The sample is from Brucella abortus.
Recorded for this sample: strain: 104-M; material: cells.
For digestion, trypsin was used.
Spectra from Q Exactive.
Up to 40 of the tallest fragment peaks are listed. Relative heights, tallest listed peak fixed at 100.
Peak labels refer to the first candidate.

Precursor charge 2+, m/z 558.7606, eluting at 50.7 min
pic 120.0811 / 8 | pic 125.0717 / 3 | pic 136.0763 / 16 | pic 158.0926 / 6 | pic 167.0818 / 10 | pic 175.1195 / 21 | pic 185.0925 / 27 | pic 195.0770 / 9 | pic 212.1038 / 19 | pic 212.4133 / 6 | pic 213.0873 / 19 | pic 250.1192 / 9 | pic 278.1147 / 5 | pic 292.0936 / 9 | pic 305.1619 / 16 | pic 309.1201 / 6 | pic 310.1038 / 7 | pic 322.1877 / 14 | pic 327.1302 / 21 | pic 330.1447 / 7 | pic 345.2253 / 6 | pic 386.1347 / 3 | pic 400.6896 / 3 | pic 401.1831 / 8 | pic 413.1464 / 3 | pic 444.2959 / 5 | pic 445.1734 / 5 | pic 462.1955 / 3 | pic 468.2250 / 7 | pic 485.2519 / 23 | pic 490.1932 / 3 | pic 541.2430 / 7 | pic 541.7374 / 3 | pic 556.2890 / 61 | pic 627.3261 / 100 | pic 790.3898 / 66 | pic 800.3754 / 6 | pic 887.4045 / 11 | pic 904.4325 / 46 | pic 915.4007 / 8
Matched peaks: 627.3261 -> y5 | 790.3898 -> y6 | 556.2890 -> y4 | 904.4325 -> y7 | 185.0925 -> a2 | 485.2519 -> y3 | 175.1195 -> y1 | 327.1302 -> b3 | 213.0873 -> b2 | 212.1038 -> int(PN) | 305.1619 -> y2-NH3 | 136.0763 -> imm. Y | 322.1877 -> y2 | 887.4045 -> y7-NH3 | 195.0770 -> b2-H2O | 250.1192 -> int(NY-CO) | 120.0811 -> imm. F | 310.1038 -> b3-NH3 | 468.2250 -> y3-NH3 | 158.0926 -> y1-NH3 | 309.1201 -> b3-H2O | 278.1147 -> int(NY) | 462.1955 -> a4 | 490.1932 -> b4
Peptide matches:
#1 DPNYAAYFR (firm)
Modifications: none; Share of listed intensity explained: 85%; Bond coverage: 7 of 8; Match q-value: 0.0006; Source protein: Purine nucleoside phosphorylase (BruAb1_1519, Q57BY7); Protein's organism: Brucella abortus; Order taken from the database: D1-P2